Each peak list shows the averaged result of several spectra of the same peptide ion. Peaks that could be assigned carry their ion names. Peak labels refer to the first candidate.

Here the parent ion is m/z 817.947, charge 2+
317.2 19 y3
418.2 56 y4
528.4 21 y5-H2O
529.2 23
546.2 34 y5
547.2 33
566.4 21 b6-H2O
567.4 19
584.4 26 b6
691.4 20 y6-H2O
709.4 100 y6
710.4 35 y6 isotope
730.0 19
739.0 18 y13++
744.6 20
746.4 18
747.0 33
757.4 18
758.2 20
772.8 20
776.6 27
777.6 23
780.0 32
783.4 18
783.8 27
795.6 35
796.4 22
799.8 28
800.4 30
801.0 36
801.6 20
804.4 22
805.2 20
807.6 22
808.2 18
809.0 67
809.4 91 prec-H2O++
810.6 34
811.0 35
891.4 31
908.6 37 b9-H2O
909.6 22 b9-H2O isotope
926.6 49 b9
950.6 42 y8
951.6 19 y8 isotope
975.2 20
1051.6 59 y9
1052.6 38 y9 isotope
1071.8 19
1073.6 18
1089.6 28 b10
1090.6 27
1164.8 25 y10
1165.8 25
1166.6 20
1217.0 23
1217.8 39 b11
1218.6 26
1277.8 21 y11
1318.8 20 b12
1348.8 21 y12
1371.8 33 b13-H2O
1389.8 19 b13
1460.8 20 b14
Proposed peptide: TGQALLTQLYQTAAR
ID confidence: secure, 99%
Competing matches: nothing close
Mods: none; Chemical formula: C71H119N21O23; Monoisotopic mass: 1633.8788 Da; Order taken from the database: T1-G2, Q8-L9

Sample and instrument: The biological material was derived from Danio rerio. Fragmentation by CID. Fragment tolerance: 0.5 m/z.